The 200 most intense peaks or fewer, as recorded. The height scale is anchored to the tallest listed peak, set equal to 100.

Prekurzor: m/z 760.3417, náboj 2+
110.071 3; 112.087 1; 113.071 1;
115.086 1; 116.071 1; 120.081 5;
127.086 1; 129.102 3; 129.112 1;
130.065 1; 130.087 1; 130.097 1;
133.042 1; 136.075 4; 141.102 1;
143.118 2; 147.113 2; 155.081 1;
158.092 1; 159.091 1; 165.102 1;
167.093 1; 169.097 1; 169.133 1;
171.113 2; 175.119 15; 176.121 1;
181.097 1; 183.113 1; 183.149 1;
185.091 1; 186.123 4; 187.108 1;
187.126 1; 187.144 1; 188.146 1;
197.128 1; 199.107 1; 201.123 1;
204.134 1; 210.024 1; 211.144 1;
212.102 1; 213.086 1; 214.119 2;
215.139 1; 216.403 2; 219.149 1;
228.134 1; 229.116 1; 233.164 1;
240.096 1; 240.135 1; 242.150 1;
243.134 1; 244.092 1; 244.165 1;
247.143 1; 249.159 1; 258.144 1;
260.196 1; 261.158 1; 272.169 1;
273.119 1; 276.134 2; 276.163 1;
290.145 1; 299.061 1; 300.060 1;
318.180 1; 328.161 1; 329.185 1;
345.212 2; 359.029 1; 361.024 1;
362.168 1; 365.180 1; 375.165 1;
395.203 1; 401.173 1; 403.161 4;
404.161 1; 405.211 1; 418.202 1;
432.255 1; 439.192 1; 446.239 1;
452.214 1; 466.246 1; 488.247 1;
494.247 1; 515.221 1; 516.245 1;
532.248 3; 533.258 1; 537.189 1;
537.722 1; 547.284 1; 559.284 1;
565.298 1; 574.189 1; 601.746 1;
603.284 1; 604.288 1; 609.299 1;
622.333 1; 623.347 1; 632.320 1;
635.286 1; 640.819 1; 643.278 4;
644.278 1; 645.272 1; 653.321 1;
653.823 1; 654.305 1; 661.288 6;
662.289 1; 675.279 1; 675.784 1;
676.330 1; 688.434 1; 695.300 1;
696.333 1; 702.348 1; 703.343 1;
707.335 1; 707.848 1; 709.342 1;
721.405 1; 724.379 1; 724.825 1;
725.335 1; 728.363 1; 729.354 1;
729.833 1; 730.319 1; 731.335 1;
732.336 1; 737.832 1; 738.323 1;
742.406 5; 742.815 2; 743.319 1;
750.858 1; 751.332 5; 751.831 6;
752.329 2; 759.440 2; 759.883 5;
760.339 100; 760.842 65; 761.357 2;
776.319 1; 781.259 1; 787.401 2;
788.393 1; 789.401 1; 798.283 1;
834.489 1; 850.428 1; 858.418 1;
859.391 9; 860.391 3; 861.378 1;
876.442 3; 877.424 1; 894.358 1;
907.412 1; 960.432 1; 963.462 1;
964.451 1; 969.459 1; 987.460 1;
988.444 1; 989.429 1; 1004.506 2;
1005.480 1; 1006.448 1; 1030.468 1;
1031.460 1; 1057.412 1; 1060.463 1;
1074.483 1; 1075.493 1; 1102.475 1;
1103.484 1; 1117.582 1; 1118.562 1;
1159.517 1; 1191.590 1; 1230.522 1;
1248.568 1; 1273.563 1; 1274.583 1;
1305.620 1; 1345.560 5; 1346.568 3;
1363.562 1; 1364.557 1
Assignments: 175.119 y1 | 290.145 y2 | 418.202 y3 | 532.248 y4 | 661.288 y5 | 798.283 y6 | 537.722 y8²⁺ | 601.746 y9²⁺ | 675.279 y10²⁺ | 724.825 y11²⁺ | 171.113 b2 | 318.180 b3 | 446.239 b4 | 609.299 b5 | 859.391 b7 | 988.444 b8 | 1102.475 b9 | 1230.522 b10 | 1345.560 b11 | 158.092 y1-NH3 | 273.119 y2-NH3 | 401.173 y3-NH3 | 515.221 y4-NH3 | 643.278 y5-H2O | 781.259 y6-NH3 | 894.358 y7-NH3 | 1057.412 y8-NH3 | 143.118 a2 | 960.432 a8 | 1074.483 a9 | 751.332 precursor-H2O²⁺ | 751.831 precursor-NH3²⁺ | 760.339 precursor²⁺ | 219.149 VF-CO internal | 244.092 EN internal | 247.143 VF internal | 276.134 FQ internal | 405.211 QYI internal | 439.192 FQY internal | 112.087 R-NH3 immonium | 120.081 F immonium | 129.112 R immonium | 136.075 Y immonium | 176.121 y1 M+1 | 644.278 y5-H2O M+1 | 662.289 y5 M+1 | 675.784 y10²⁺ M+1 | 752.329 precursor-NH3²⁺ M+1 | 760.842 precursor²⁺ M+1 | 860.391 b7 M+1 | 1075.493 a9 M+1 | 1103.484 b9 M+1 | 1346.568 b11 M+1
ID: AVFQYIDENQDR and a sodium ion in place of a proton (+21.982 Da), position not fixed by the fragments (prob. 0.90)
From protein: Cytosolic non-specific dipeptidase (Cndp2, Q9D1A2); Taxon: Mus musculus; Precursor neutral mass: 1518.669 Da

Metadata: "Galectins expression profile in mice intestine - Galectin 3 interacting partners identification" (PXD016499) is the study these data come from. The sample under study is from Mus musculus. The sample: strain: C57BL/6; material: jejunum enterocytes. The enzyme used for digestion was trypsin. The method of fragmentation was HCD.